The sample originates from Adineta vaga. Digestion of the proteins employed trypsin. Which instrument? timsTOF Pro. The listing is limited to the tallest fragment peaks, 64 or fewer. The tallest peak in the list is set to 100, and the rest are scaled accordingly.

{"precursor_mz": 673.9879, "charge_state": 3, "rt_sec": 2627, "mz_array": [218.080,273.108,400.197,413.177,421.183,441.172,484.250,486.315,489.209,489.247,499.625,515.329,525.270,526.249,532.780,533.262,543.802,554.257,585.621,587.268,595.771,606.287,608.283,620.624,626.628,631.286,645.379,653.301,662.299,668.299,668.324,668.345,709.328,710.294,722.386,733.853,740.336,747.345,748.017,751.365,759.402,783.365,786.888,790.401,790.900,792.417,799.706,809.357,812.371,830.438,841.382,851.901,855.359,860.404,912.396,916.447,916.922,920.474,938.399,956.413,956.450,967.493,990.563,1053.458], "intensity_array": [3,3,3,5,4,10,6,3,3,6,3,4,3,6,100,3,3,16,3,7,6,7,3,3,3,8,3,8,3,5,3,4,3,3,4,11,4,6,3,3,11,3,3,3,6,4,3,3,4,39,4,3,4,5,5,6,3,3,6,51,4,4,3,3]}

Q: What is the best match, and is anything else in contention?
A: {"TSDHLWTDPHADELVQR": "firm"}

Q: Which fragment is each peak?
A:
mz,ion
413.18,a4
421.18,internal DPHA
441.17,b4
484.25,y8^2
515.33,y4
532.78,y9^2
554.26,b5
595.77,b10^2
631.29,b11^2
668.32,parent-NH3^3
733.85,y12^2
740.34,b6
759.40,y6
790.40,y13^2
790.90,y13^2+i
830.44,y7
841.38,b7
916.45,y15^2
938.40,b8-H2O
956.41,b8
967.49,y8
1053.46,b9

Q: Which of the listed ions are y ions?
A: y4, y6, y7, y8, y9, y12, y13 and y15.

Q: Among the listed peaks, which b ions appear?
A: b4, b5, b6, b7, b8, b9, b10 and b11.

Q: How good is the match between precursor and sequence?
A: Theoretical m/z 673.9888; mass error -1.4 ppm.

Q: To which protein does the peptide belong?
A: Small G protein signaling modulator 1-like protein (JYZ213_LOCUS3845, A0A813R2M5, Adineta steineri), residues 204 to 220; the same sequence is also encoded elsewhere (other genes: 5).